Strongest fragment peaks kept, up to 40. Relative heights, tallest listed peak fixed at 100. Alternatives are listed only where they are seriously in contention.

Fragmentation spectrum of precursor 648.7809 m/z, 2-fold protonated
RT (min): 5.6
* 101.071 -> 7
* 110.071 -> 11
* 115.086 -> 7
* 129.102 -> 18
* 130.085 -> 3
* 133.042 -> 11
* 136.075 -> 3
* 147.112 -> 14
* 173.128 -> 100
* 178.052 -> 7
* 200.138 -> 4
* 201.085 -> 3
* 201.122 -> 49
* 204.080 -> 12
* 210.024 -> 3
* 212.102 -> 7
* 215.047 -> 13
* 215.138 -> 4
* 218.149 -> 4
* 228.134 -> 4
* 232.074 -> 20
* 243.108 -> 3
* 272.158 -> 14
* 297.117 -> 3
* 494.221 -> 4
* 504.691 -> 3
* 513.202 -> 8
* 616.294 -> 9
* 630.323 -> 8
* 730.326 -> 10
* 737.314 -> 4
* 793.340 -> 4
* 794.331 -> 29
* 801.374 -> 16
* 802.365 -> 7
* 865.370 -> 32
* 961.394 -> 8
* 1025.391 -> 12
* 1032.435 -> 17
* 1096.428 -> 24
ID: SIAC(+57.02)AGNEM(+15.99)Q(+0.98)AK
Match probability: 90%
Other possibilities: SIAC(+57.02)AGN(+0.98)EM(+15.99)QAK (prob. 10%)
The peaks do not settle the modification site.
Modified residues: carbamidomethylation on C4, oxidation on M9 and deamidation on Q10
Chemical formula: C50H85N15O21S2
Calculated mass: 1295.5486 Da
Error: -1.0 ppm
Backbone bonds with an ion: 8 of 11
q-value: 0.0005
Source protein: Major vault protein alpha (mvpA, P34118)
Location: 783-794
Measured neutral mass: 1295.547 Da
Order taken from the database: S1-I2, N7-E8, M9-Q10
Peak assignments for the first candidate: {"y1-H2O": 129.102, "y1-NH3": 130.085, "imm C(cam)": 133.042, "y1": 147.112, "a2": 173.128, "y2-H2O": 200.138, "int Q(+0.98)A": 201.085, "b2": 201.122, "int AC(+57.02)-CO": 204.080, "y2": 218.149, "int AC(+57.02)": 232.074, "int AGN": 243.108, "b3": 272.158, "y4": 494.221, "y9-NH3 2+": 504.691, "y9 2+": 513.202, "y6": 737.314, "y7": 794.331, "y8-CH4SO": 801.374, "y8": 865.370, "y9-CH4SO": 961.394, "y9": 1025.391, "y10-CH4SO": 1032.435, "y10": 1096.428}

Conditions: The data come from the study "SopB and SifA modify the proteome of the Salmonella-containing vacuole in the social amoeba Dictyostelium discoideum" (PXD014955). Organisms in this study: Dictyostelium discoideum and Salmonella enterica subsp. enterica serovar Typhimurium str. 14028S. Sample details: fraction: gel slice 2. Digestion protease: trypsin. How were the spectra acquired? On Q Exactive, using HCD.